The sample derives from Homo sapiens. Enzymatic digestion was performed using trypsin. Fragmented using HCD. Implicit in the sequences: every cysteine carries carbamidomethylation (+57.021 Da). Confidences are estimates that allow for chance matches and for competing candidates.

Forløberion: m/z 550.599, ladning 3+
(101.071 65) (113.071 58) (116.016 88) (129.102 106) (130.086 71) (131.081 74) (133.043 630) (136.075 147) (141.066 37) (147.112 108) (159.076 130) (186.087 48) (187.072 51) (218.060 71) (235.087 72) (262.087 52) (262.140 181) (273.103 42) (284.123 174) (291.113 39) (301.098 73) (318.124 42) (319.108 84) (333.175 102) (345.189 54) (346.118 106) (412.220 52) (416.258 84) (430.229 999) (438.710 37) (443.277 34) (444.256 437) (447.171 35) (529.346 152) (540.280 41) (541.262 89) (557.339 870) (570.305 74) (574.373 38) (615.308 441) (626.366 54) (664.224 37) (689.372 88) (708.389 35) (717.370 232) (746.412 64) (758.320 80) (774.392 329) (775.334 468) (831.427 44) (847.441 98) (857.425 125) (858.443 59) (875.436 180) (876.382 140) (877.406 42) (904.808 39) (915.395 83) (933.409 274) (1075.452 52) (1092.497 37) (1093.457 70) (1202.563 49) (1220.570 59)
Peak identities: y1 +K = 147.112; y2 +D = 262.140; y3 +A = 333.175; y4 +P = 430.229; y6 +GQ = 615.308; y7 +C = 775.334; y8 +T = 876.382; y9 +G = 933.409; b3 +SRT = 345.189; b4 +V = 444.256; b5 +L = 557.339; b6 +C = 717.370; b7 +G = 774.392; b8 +T = 875.436; b10 +CG = 1092.497; y1-H2O = 129.102; y1-NH3 = 130.086; y4-H2O = 412.220; y5-H2O = 540.280; y5-NH3 = 541.262; y7-NH3 = 758.320; y9-H2O = 915.395; b8-H2O = 857.425; b10-NH3 = 1075.452; a4 = 416.258; a5 = 529.346; a6 = 689.372; a8 = 847.441; int(GT-CO) = 131.081; int(GT-H2O) = 141.066; int(GT) = 159.076; int(GQ) = 186.087; int(AD) = 187.072; int(CG) = 218.060; int(TC) = 262.087; int(PAD) = 284.123; int(CGT-H2O) = 301.098; int(CGT) = 319.108; int(CGQ) = 346.118; immonium Q = 101.071; immonium C(cam) = 133.043
Hits:
1. SRTVLCGTCGQPADK, 99%
Modifications: only the fixed ones | Monoisotopic mass: 1648.7661 Da | Share of listed intensity explained: 86% | From protein: Prelamin-A/C (LMNA, P02545) | Position in protein: 583-597